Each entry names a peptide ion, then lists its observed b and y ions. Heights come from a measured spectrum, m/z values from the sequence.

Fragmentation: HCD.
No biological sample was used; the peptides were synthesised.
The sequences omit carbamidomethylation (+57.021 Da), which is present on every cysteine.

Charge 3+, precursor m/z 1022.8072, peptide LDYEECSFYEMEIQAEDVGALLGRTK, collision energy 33
    mz: 147.113, int: 17 = y1+
    mz: 229.118, int: 60 = b2+
    mz: 392.182, int: 34 = b3+
    mz: 461.283, int: 68 = y4+
    mz: 521.224, int: 28 = b4+
    mz: 574.367, int: 37 = y5+
    mz: 687.451, int: 33 = y6+
    mz: 735.917, int: 19 = y14++
    mz: 815.510, int: 100 = y8+
    mz: 865.959, int: 21 = y16++
    mz: 914.578, int: 71 = y9+
    mz: 930.480, int: 35 = y17++
    mz: 1012.012, int: 37 = y18++
    mz: 1029.605, int: 63 = y10+
    mz: 1085.546, int: 29 = y19++
    mz: 1129.062, int: 43 = y20++
    mz: 1158.648, int: 51 = y11+
    mz: 1209.077, int: 36 = y21++
    mz: 1229.685, int: 100 = y12+
    mz: 1273.599, int: 35 = y22++
    mz: 1338.120, int: 32 = y23++
    mz: 1357.743, int: 78 = y13+
    mz: 1470.828, int: 33 = y14+
    mz: 1599.870, int: 21 = y15+

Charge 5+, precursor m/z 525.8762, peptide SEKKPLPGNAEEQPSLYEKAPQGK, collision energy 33
    mz: 147.113, int: 10 = y1+
    mz: 173.092, int: 3 = b3++
    mz: 204.134, int: 10 = y2+
    mz: 217.082, int: 15 = b2+
    mz: 314.692, int: 2 = y6++
    mz: 332.193, int: 4 = y3+
    mz: 390.734, int: 4 = b7++
    mz: 406.556, int: 26 = y11+++
    mz: 429.246, int: 36 = y4+
    mz: 460.745, int: 17 = y8++
    mz: 473.272, int: 3 = b4+
    mz: 476.267, int: 14 = b9++
    mz: 492.256, int: 4 = y13+++
    mz: 500.283, int: 18 = y5+
    mz: 511.785, int: 30 = b10++
    mz: 517.287, int: 16 = y9++
    mz: 560.803, int: 17 = y10++
    mz: 576.306, int: 35 = b11++
    mz: 609.330, int: 100 = y11++
    mz: 628.378, int: 14 = y6+
    mz: 640.828, int: 28 = b12++
    mz: 683.409, int: 12 = b6+
    mz: 704.857, int: 8 = b13++
    mz: 737.880, int: 3 = y13++
    mz: 757.420, int: 15 = y7+
    mz: 920.484, int: 17 = y8+
    mz: 1033.568, int: 3 = y9+
    mz: 1120.600, int: 4 = y10+

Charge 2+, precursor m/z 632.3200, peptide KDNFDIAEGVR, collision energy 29
    mz: 175.119, int: 21 = y1+
    mz: 244.129, int: 23 = b2+
    mz: 274.187, int: 2 = y2+
    mz: 331.209, int: 38 = y3+
    mz: 358.172, int: 7 = b3+
    mz: 460.251, int: 14 = y4+
    mz: 505.241, int: 7 = b4+
    mz: 531.289, int: 54 = y5+
    mz: 620.267, int: 26 = b5+
    mz: 644.373, int: 71 = y6+
    mz: 733.352, int: 11 = b6+
    mz: 759.400, int: 70 = y7+
    mz: 804.389, int: 5 = b7+
    mz: 906.468, int: 39 = y8+
    mz: 933.431, int: 7 = b8+
    mz: 990.453, int: 3 = b9+
    mz: 1020.511, int: 65 = y9+
    mz: 1089.521, int: 5 = b10+
    mz: 1135.538, int: 100 = y10+

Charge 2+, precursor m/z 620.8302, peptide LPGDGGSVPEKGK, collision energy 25
    mz: 147.113, int: 1 = y1+
    mz: 204.134, int: 8 = y2+
    mz: 211.144, int: 6 = b2+
    mz: 268.166, int: 1 = b3+
    mz: 332.229, int: 7 = y3+
    mz: 383.193, int: 10 = b4+
    mz: 429.738, int: 1 = y9++
    mz: 440.214, int: 1 = b5+
    mz: 461.272, int: 1 = y4+
    mz: 487.251, int: 1 = y10++
    mz: 497.235, int: 1 = b6+
    mz: 515.762, int: 8 = y11++
    mz: 547.777, int: 2 = b12++
    mz: 558.325, int: 17 = y5+
    mz: 564.288, int: 100 = y12++
    mz: 584.267, int: 1 = b7+
    mz: 657.393, int: 2 = y6+
    mz: 683.336, int: 11 = b8+
    mz: 744.425, int: 2 = y7+
    mz: 801.446, int: 2 = y8+
    mz: 858.468, int: 10 = y9+
    mz: 909.431, int: 5 = b10+
    mz: 973.495, int: 2 = y10+
    mz: 1030.516, int: 15 = y11+
    mz: 1037.526, int: 5 = b11+
    mz: 1094.548, int: 1 = b12+
    mz: 1127.569, int: 3 = y12+

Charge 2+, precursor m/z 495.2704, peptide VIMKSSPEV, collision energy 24
    mz: 118.086, int: 17 = y1+
    mz: 213.160, int: 39 = b2+
    mz: 247.129, int: 1 = y2+
    mz: 344.182, int: 7 = y3+
    mz: 372.210, int: 3 = b7++
    mz: 389.194, int: 1 = y7++
    mz: 431.214, int: 1 = y4+
    mz: 436.731, int: 12 = b8++
    mz: 445.736, int: 4 = y8++
    mz: 472.295, int: 1 = b4+
    mz: 518.246, int: 1 = y5+
    mz: 559.327, int: 1 = b5+
    mz: 646.341, int: 15 = y6+
    mz: 646.359, int: 15 = b6+
    mz: 743.412, int: 1 = b7+
    mz: 777.381, int: 100 = y7+
    mz: 872.455, int: 35 = b8+
    mz: 890.465, int: 10 = y8+

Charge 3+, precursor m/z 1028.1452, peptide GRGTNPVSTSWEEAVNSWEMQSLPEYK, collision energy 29
    mz: 147.113, int: 8 = y1+
    mz: 310.176, int: 24 = y2+
    mz: 486.242, int: 13 = b5+
    mz: 536.271, int: 100 = y4+
    mz: 636.802, int: 5 = b12++
    mz: 649.356, int: 10 = y5+
    mz: 682.363, int: 21 = b7+
    mz: 701.323, int: 8 = b13++
    mz: 736.388, int: 15 = y6+
    mz: 736.842, int: 10 = b14++
    mz: 769.395, int: 6 = b8+
    mz: 841.398, int: 5 = y14++
    mz: 864.446, int: 11 = y7+
    mz: 870.443, int: 11 = b9+
    mz: 886.914, int: 8 = b17++
    mz: 957.475, int: 10 = b10+
    mz: 995.487, int: 20 = y8+
    mz: 1044.474, int: 7 = b19++
    mz: 1124.529, int: 17 = y9+
    mz: 1143.554, int: 10 = b11+
    mz: 1272.597, int: 9 = b12+
    mz: 1310.609, int: 8 = y10+
    mz: 1397.641, int: 10 = y11+
    mz: 1401.639, int: 11 = b13+
    mz: 1472.676, int: 9 = b14+
    mz: 1511.683, int: 13 = y12+
    mz: 1571.745, int: 12 = b15+
    mz: 1610.752, int: 5 = y13+

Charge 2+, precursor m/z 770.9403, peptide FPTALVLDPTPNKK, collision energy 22
    mz: 147.113, int: 8 = y1+
    mz: 417.213, int: 7 = b4+
    mz: 486.303, int: 14 = y4+
    mz: 530.297, int: 17 = b5+
    mz: 629.366, int: 23 = b6+
    mz: 648.880, int: 11 = y12++
    mz: 684.404, int: 100 = y6+
    mz: 697.406, int: 13 = y13++
    mz: 799.431, int: 23 = y7+
    mz: 857.477, int: 90 = b8+
    mz: 912.515, int: 24 = y8+
    mz: 1011.583, int: 22 = y9+
    mz: 1055.577, int: 10 = b10+
    mz: 1124.667, int: 11 = y10+
    mz: 1195.704, int: 7 = y11+
    mz: 1296.752, int: 10 = y12+